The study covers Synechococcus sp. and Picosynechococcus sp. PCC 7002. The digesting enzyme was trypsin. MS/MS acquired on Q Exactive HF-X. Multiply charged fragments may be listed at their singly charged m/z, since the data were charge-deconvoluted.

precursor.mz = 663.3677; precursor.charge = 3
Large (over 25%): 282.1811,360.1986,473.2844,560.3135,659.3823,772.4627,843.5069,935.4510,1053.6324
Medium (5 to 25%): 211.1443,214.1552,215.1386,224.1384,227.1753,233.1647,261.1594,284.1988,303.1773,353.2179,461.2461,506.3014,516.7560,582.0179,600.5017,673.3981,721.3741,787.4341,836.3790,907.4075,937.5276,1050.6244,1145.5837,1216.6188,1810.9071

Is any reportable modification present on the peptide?
The answer is yes: oxidation on M6.

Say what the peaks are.
y6 560.3135
y7 659.3823
y4 360.1986
b8 935.4510
y9 843.5069
y11 1053.6324
y8 772.4627
int PIA 282.1811
y5 473.2844
a2 233.1647
b2 261.1594
b7 836.3790
int PI 211.1443
b11 1216.6188
b10 1145.5837
y3 303.1773
b4 461.2461
int AIV 284.1988

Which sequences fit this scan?
FLAELM(+15.99)DVPIAIVSLGAGR [99%]